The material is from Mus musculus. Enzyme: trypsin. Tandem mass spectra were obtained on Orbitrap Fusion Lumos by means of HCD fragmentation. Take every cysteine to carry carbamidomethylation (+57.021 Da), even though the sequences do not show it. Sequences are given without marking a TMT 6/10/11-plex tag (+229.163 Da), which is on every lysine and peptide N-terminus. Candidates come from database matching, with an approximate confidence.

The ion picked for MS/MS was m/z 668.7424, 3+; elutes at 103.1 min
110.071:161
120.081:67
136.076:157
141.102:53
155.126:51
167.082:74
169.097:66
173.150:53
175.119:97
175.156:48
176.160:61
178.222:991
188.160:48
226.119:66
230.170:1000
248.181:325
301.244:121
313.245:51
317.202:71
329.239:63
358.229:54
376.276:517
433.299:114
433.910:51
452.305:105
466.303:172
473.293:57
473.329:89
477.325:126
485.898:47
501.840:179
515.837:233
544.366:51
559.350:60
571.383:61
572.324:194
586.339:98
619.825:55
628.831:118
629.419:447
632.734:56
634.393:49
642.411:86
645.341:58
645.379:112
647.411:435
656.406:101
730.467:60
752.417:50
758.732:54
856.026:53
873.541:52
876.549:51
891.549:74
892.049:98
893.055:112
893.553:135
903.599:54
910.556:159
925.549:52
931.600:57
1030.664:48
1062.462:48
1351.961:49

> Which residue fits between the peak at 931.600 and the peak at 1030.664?
The gap is 99.064, which matches valine (V), residue mass 99.068.

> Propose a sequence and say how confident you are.
VGSTKVPM(+15.99)TPGVK (0.99)

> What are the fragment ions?
230.17: cleaved tag, 376.28: y_1, 629.42: y_4, 647.41: precursor-CH4SO 3+, 515.84: b_6 2+, 466.30: b_5 2+, 910.56: y_7-CH4SO, 301.24: a_1, 329.24: b_1, 730.47: y_5, 473.29: b_3, 931.60: b_5, 903.60: a_5, 1030.66: b_6

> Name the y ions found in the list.
y1, y4 and y5.

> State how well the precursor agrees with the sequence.
Calculated m/z 668.7425 implies an error of -0.2 ppm.

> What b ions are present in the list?
b1, b3, b5 and b6.

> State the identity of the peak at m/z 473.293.
m/z 473.293 is assigned as b_3, that is, the first 3 residues (VGS), charge 1+.